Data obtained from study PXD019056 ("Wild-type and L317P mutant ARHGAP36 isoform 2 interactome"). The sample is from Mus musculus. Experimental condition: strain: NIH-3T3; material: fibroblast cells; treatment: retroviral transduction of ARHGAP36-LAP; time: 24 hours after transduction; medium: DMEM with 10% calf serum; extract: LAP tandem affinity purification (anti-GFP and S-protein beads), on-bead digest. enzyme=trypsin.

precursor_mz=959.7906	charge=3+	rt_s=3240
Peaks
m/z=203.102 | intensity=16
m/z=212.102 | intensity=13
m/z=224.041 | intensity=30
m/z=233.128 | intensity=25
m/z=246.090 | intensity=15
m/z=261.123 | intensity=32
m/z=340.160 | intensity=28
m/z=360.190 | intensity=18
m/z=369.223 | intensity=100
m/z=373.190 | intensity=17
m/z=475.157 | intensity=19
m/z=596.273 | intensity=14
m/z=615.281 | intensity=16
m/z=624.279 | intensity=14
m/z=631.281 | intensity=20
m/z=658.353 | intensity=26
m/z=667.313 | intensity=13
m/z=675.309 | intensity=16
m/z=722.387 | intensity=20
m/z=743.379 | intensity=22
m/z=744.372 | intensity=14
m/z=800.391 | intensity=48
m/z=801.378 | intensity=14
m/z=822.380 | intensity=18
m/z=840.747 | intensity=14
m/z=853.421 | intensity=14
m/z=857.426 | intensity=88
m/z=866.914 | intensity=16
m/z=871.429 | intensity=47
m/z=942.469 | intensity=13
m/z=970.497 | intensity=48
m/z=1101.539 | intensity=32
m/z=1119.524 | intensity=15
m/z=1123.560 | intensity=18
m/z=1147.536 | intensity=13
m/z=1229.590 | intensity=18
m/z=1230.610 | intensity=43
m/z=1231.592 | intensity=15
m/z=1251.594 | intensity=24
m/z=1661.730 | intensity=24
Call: MIQNQNAAFQPNQYQMLGGPGGYPPR
Probability correct: 0.90
Modified residues: none
Mass error: +0.5 ppm
Intensity explained: 44%
Cleavages seen: 9 of 25
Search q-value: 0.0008
Protein: 5'-3' exoribonuclease 2 (Xrn2, Q9DBR1)
Position in protein: 896-921
Species: Mus musculus
Residues the ladder does not order: M1-Q3, N4-Q5, N6-Y14, P20-Y23, P24-R26
Annotated peaks:
212.102 → GGP internal
340.160 → QPN internal
369.223 → y3
373.190 → b3
615.281 → b5
631.281 → PNQYQ internal
743.379 → y7
800.391 → y8
857.426 → y9
970.497 → y10
1101.539 → y11
1229.590 → y12